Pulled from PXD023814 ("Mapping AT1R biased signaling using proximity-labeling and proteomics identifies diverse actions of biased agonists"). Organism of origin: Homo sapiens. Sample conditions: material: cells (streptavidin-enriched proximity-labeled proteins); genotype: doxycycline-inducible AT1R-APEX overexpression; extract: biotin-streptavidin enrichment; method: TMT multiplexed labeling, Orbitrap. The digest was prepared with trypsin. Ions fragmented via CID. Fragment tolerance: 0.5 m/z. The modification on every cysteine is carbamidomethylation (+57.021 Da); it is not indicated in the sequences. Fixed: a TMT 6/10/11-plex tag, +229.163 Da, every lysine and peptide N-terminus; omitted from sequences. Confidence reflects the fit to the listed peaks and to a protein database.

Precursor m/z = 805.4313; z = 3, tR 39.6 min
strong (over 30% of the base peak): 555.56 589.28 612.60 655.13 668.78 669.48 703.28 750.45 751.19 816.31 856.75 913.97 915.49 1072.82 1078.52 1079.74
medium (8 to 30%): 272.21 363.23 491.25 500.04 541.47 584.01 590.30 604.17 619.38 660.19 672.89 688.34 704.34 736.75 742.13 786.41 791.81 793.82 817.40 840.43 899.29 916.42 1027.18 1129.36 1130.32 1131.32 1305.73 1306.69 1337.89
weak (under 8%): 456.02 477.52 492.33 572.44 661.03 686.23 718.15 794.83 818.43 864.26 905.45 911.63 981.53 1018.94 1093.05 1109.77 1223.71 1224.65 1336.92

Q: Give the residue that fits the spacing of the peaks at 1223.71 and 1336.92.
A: The peaks are 113.21 apart, matching leucine or isoleucine (L/I) with residue mass 113.08.

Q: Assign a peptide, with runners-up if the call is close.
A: ERPALNAQGGIYVINPEMGR
ID confidence: high
Next best: none close

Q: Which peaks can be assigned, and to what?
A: {"b10²⁺": 612.60, "b12²⁺": 750.45, "b15²⁺": 913.97, "b11²⁺": 668.78, "y7": 816.31, "y9": 1078.52, "b14²⁺": 856.75, "y6": 703.28, "b8²⁺": 555.56, "y5": 589.28, "y8": 915.49, "y7 M+1": 817.40, "b9²⁺": 584.01, "y8 M+1": 916.42, "y6 M+1": 704.34, "y5 M+1": 590.30, "y3": 363.23, "b7²⁺": 491.25, "y12": 1305.73, "b8": 1109.77, "b10": 1223.71, "b6²⁺": 456.02, "b11": 1336.92, "b10 M+1": 1224.65, "b7": 981.53}

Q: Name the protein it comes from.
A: Microfibril-associated glycoprotein 3 (MFAP3, P55082), residues 273 to 292.

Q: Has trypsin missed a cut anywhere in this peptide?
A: None present.

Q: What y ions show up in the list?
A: y3, y5, y6, y7, y8, y9 and y12.